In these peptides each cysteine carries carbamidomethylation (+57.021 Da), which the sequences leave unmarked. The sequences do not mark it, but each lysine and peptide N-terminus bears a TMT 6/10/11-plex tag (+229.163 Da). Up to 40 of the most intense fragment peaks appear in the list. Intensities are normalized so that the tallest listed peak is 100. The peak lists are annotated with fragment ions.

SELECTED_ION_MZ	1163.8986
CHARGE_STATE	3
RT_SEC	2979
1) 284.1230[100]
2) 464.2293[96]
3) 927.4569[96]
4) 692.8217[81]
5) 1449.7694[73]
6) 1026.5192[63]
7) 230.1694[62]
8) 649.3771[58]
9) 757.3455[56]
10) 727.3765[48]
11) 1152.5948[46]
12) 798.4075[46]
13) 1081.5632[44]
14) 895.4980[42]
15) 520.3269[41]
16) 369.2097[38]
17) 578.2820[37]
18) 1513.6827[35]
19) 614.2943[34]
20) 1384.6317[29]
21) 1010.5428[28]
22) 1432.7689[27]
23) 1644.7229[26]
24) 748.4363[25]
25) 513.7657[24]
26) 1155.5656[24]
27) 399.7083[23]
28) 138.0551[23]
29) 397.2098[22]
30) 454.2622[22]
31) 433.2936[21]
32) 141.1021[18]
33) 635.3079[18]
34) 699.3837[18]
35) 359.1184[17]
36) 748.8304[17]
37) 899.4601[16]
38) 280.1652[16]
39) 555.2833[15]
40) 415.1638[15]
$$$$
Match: unidentified

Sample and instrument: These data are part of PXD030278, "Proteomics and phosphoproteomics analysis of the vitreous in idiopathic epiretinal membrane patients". The sample was obtained from Homo sapiens. Recorded for this sample: material: vitreous humor. Protease used: trypsin. The instrument was Orbitrap Exploris 480, and the fragmentation method was HCD.